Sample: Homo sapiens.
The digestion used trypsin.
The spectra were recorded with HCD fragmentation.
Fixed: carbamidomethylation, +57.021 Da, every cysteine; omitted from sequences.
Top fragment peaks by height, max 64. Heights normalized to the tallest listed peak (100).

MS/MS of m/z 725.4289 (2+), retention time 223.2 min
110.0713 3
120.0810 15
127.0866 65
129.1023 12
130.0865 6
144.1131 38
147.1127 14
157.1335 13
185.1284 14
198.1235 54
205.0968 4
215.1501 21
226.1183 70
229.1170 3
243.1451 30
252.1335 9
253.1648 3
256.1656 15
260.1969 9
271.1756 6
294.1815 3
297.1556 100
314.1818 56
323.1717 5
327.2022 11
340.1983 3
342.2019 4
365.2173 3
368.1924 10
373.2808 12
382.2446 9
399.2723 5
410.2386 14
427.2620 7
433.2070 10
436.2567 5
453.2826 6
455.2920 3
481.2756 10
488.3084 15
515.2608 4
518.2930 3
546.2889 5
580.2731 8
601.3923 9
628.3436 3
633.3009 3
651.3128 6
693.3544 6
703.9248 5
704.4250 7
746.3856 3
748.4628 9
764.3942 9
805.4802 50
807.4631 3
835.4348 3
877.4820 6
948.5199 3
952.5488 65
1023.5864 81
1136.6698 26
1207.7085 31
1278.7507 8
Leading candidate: (+43.01)-KAALAFGFLDLLK [medium]; or K(+43.01)AALAFGFLDLLK [very low]
From protein: Integrator complex subunit 14 (INTS14, Q96SY0)
Fragment matches under the best match:
b3-NH3 297.1556
y9 1023.5864
b2-NH3 226.1183
y8 952.5488
b3 314.1818
y7 805.4802
a1 144.1131
y11 1207.7085
b2 243.1451
y10 1136.6698
a2 215.1501
internal-AAL 256.1656
imm. F 120.0810
y4 488.3084
y1 147.1127
internal-AL 185.1284
b4-NH3 410.2386
internal-AL-CO 157.1335
y1-H2O 129.1023
y3 373.2808
internal-AALA 327.2022
b5-NH3 481.2756
internal-GFLD 433.2070
y5 601.3923
y6 748.4628
y2 260.1969
y12 1278.7507
b4 427.2620
y1-NH3 130.0865
a4 399.2723
internal-LDL 342.2019
internal-FG 205.0968
internal-LD 229.1170
b6-NH3 628.3436